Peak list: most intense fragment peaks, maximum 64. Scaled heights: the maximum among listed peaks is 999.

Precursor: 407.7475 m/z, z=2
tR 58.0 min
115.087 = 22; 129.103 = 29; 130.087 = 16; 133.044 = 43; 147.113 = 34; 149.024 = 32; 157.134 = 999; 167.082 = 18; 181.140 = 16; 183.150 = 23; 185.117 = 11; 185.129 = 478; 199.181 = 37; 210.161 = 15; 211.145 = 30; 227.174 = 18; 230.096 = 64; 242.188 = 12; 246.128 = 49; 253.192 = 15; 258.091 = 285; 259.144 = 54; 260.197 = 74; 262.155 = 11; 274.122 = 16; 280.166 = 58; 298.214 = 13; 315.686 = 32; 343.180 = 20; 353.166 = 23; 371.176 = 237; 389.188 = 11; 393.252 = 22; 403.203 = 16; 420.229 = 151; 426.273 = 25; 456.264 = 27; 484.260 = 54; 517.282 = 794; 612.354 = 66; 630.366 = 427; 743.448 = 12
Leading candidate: ALLQVDR, probability 0.55 / ALLGAFGR[Label:13C(6)15N(4)], probability 0.05
More than one sequence is compatible with the scan.
Peak labels, taking the likeliest candidate:
m/z 157.134: a2
m/z 185.129: b2
m/z 259.144: y4 2+
m/z 298.214: b3
m/z 315.686: y5 2+
m/z 426.273: b4
m/z 517.282: y4
m/z 612.354: y5-H2O
m/z 630.366: y5
m/z 743.448: y6

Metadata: Species: Homo sapiens. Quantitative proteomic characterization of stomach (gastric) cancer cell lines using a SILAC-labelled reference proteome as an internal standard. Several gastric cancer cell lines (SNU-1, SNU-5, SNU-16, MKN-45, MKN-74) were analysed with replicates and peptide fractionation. Gastric cancer cell lysates mixed with a heavy SILAC-labelled reference proteome, digested, peptides fractionated, and fractions analysed by LC-MS/MS on a Q Exactive. Experimental condition: strain: MKN-74; material: cells; health: stomach cancer; fraction: fraction 7. The proteins had been digested by trypsin. Fragmentation was carried out by HCD, with Q Exactive as the instrument.